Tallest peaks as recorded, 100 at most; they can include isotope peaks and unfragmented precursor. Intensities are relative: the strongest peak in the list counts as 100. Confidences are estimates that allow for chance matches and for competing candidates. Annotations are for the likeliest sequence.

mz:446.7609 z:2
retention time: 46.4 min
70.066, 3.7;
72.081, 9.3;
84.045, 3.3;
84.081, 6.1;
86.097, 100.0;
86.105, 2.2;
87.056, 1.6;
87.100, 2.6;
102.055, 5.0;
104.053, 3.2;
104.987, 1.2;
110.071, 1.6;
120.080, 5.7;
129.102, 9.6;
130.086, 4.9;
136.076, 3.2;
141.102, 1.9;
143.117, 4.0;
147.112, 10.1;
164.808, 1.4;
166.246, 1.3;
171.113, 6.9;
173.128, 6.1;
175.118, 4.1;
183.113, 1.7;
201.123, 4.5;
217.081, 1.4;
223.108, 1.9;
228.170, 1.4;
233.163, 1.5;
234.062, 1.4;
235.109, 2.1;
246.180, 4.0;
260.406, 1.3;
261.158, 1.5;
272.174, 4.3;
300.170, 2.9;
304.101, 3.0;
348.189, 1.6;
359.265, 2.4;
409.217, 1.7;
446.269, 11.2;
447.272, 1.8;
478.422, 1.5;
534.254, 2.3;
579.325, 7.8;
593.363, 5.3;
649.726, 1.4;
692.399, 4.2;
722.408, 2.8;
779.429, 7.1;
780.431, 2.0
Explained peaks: [(147.112, "y1"), (246.180, "y2"), (359.265, "y3"), (593.363, "y5"), (722.408, "y6"), (779.429, "y7"), (171.113, "b2"), (534.254, "b5"), (129.102, "y1-H2O"), (130.086, "y1-NH3"), (228.170, "y2-H2O"), (143.117, "a2"), (217.081, "internal-ES"), (233.163, "internal-FL-CO"), (235.109, "internal-SF"), (261.158, "internal-FL"), (348.189, "internal-SFL"), (72.081, "imm. V"), (84.045, "imm. E-H2O"), (84.081, "imm. K-NH3"), (86.097, "imm. L/I"), (102.055, "imm. E"), (120.080, "imm. F"), (87.100, "imm. L/I isotope"), (780.431, "y7 isotope")]
Putative peptide: LGESFLVK
Estimated confidence: 0.99
Mods: none; Calculated monoisotopic mass: 891.5066 Da; Precursor mass error: +0.8 ppm; Intensity explained: 71%; Cleavages seen: 6 of 7; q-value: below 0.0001; Observed mass: 891.507 Da

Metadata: Sample organism: Maribacter sp. MAR_2009_72. The sample: strain: MAR_2009_72 (DSM 29384); material: cells; medium: HaHa_100V with 0.3 g/L casamino acids; treatment: galactose; dose: 2 g/L; time: harvest at OD600 0.25. Proteins were subjected to digestion with trypsin. Instrument used: Q Exactive HF. Fragmentation used: HCD.